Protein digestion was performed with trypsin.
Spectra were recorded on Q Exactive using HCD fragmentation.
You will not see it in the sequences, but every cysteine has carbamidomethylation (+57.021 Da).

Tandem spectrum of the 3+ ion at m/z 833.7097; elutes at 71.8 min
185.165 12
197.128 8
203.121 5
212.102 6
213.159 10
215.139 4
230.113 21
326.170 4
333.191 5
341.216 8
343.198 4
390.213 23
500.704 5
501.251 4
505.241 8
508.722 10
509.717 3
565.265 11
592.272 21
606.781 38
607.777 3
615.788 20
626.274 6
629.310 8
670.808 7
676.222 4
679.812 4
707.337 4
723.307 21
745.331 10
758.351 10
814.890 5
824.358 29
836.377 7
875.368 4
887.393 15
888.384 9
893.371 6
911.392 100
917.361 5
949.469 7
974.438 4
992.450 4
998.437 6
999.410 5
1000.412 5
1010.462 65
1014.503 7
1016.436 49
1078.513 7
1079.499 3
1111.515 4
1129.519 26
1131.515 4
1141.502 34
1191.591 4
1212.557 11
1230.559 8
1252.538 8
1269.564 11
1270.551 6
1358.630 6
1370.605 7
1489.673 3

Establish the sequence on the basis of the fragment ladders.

The precursor's neutral mass is 2498.107 Da, given m/z 833.7097 and charge 3+.

The y-ion series, read from the C-terminus, with a start of 19.018 (water plus a proton):
y2 333.191: +314.173 = possibly K + W (order not shown)
y3 390.213: +57.022 = G
y4 505.241: +115.028 = D
y5 592.272: +87.031 = S
y6 723.307: +131.035 = M
y7 824.358: +101.051 = T
y8 911.392: +87.034 = S
y9 1010.462: +99.070 = V
y10 1141.502: +131.040 = M
y11 1269.564: +128.062 = Q
y12 1370.605: +101.041 = T
From the final y ion to the whole peptide (MH+): 1128.51 = unidentified residues

Take a proton (1.007) as the start and read the b series from the N-terminus:
b2 213.159: +212.152 = possibly L/I + V (order not shown)
b3 341.216: +128.057 = Q
b4 501.251: +160.035 = C(+57.02)
b5 629.310: +128.059 = Q
b6 758.351: +129.041 = E
b7 887.393: +129.042 = E
b8 1016.436: +129.043 = E
b9 1129.519: +113.083 = L/I
b10 1230.559: +101.040 = T
b11 1358.630: +128.071 = Q
b12 1489.673: +131.043 = M

Together the steps give [gap 212.152]QCQEEELTQMVSTMSDG[gap 314.173], with each open stretch written as its mass. Read L as L or I.

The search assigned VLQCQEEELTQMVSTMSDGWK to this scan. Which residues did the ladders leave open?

212.152: VL, 212.152 by calculation
314.173: WK, 314.174 by calculation
Peptide mass: 2498.113 Da (calculated).

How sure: almost certain
Peak labels:
185.165: a2
197.128: int(LT-H2O)
212.102: int(TQ-H2O)
213.159: b2
215.139: int(LT)
230.113: int(TQ)
333.191: y2
341.216: b3
343.198: int(LTQ)
390.213: y3
501.251: b4
505.241: y4
592.272: y5
626.274: y11-H2O(2+)
629.310: b5
723.307: y6
758.351: b6
824.358: y7
887.393: b7
893.371: y8-H2O
911.392: y8
992.450: y9-H2O
998.437: b8-H2O
999.410: b8-NH3
1000.412: b8-NH3 M+1
1010.462: y9
1016.436: b8
1111.515: b9-H2O
1129.519: b9
1141.502: y10
1212.557: b10-H2O
1230.559: b10
1252.538: y11-NH3
1269.564: y11
1358.630: b11
1370.605: y12
1489.673: b12